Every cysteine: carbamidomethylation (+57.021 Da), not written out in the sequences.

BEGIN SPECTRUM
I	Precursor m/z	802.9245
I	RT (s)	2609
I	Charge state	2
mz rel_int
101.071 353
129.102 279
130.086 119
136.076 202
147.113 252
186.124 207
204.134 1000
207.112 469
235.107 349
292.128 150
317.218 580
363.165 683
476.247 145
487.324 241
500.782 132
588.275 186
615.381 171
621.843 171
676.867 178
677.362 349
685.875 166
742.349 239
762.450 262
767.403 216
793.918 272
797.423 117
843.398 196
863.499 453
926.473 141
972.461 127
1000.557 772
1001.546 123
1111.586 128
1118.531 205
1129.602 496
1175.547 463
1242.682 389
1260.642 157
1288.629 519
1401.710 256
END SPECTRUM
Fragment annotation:
- y1 +K, 147.113
- y2 +G, 204.134
- y3 +L, 317.218
- y5 +GL, 487.324
- y6 +Q, 615.381
- y7 +F, 762.450
- y8 +T, 863.499
- y9 +H, 1000.557
- y9^2, 500.782
- y10 +E, 1129.602
- y11 +L, 1242.682
- y11^2, 621.843
- y12^2 +Q, 685.875
- y13^2 +Y, 767.403
- b2 +AY, 235.107
- b3 +Q, 363.165
- b4 +L, 476.247
- b6 +EH, 742.349
- b7 +T, 843.398
- b9 +FQ, 1118.531
- b10 +G, 1175.547
- b10^2, 588.275
- b11 +L, 1288.629
- b12 +L, 1401.710
- y1-H2O, 129.102
- y1-NH3, 130.086
- y2-H2O, 186.124
- y10-H2O, 1111.586
- y12-H2O^2, 676.867
- y12-NH3^2, 677.362
- b8-H2O, 972.461
- a2, 207.112
- a11, 1260.642
- parent-H2O^2, 793.918
- internal-YQ, 292.128
- Q immonium, 101.071
- Y immonium, 136.076
Top candidate: AYQLEHTFQGLLGK, probability 0.99

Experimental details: The sample: run type: standard. Fragmentation used: HCD. These are synthetic peptides, not a digest.